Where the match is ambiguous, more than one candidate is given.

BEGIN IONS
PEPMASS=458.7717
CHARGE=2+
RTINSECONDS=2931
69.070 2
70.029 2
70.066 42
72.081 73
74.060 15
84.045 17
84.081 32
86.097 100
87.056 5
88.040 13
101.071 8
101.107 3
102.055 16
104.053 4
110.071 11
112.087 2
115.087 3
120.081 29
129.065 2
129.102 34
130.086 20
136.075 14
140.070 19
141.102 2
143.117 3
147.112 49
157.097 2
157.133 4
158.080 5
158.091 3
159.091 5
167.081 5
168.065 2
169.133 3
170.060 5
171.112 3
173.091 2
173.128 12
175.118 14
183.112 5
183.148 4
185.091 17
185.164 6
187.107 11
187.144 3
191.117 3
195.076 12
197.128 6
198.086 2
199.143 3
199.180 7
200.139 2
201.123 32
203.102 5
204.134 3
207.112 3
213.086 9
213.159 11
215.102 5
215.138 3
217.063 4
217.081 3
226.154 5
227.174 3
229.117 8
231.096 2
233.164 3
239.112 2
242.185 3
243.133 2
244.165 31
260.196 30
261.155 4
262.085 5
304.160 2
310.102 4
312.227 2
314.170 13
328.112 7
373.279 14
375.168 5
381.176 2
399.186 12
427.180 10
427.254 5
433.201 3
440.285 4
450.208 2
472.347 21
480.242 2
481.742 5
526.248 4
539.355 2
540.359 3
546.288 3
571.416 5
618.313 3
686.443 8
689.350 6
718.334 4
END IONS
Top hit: ETDVVIIK
Certainty: confident
Modified residues: none; Molecular formula: C41H73N9O14; Matched intensity: 51%; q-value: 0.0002; Source protein: 3-hydroxyisobutyryl-CoA hydrolase (HIBCH, A0A671U7J7); Measured neutral mass: 915.529 Da
Identified fragments: imm(V) = 72.08, imm(T) = 74.06, imm(E-H2O) = 84.05, imm(K-NH3) = 84.08, imm(L/I) = 86.10, imm(D) = 88.04, imm(K) = 101.11, a1+ = 102.06, y1-H2O+ = 129.10, y1-NH3+ = 130.09, y1+ = 147.11, a2+ = 203.10, b2-H2O+ = 213.09, b2+ = 231.10, y2-H2O+ = 242.19, y2+ = 260.20, internal-VVI = 312.23, internal-DVV = 314.17, b3-H2O+ = 328.11, y3+ = 373.28, b4-H2O+ = 427.18, internal-DVVI = 427.25, y4+ = 472.35, b5-H2O+ = 526.25, y5+ = 571.42, y6+ = 686.44

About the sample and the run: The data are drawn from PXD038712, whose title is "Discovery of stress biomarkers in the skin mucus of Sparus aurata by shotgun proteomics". The sample was sourced from Sparus aurata. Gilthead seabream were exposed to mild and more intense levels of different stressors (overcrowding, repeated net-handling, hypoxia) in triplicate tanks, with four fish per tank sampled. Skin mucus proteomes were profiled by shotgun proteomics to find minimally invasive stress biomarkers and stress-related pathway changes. The sample: material: skin mucus; treatment: hypoxia. The protease used was trypsin. Instrument = Q Exactive.